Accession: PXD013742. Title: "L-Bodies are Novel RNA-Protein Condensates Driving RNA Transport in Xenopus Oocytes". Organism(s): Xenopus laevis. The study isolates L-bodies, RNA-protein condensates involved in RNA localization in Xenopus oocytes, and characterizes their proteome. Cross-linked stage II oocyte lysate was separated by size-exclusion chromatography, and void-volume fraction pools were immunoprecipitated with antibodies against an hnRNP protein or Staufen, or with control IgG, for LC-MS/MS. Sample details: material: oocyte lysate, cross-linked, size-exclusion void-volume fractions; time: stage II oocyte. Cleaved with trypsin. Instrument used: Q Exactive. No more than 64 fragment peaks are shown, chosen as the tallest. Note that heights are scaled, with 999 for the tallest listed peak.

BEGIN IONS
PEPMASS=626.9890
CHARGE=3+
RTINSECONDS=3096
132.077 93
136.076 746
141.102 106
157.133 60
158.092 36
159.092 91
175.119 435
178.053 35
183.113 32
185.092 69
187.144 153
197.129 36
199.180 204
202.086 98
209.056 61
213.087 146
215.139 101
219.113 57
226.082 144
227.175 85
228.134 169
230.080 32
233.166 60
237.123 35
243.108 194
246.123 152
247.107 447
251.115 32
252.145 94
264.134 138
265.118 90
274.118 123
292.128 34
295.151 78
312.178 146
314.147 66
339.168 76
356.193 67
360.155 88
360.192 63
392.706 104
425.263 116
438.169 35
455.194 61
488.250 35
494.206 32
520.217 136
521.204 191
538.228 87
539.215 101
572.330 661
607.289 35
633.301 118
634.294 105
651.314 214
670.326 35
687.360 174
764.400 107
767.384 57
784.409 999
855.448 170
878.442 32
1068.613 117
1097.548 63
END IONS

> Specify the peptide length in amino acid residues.
15 residues long.

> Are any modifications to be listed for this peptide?
None to report.

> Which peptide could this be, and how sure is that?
{"QYYTLLNQAPDFLHR": "confident, 99%"}

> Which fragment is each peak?
136.08 → imm(Y)
158.09 → y1-NH3
175.12 → y1
185.09 → int PD-CO
187.14 → int TL-CO
197.13 → int TL-H2O
199.18 → int LL-CO
213.09 → int PD
215.14 → int TL
227.18 → int LL
228.13 → int LN
237.12 → int YT-CO
243.11 → int NQ
247.11 → int YT-H2O
264.13 → a2
265.12 → int YT
274.12 → b2-H2O
292.13 → b2
295.15 → y2-NH3
312.18 → y2
314.15 → int NQA
356.19 → int LNQ
360.16 → int PDF
392.71 → y6²⁺
425.26 → y3
438.17 → b3-NH3
455.19 → b3
538.23 → b4-H2O
539.22 → b4-NH3
572.33 → y4
651.31 → b5-H2O
670.33 → y5-NH3
687.36 → y5
764.40 → b6-H2O
767.38 → y6-NH3
784.41 → y6
855.45 → y7
878.44 → b7-H2O
1097.55 → y9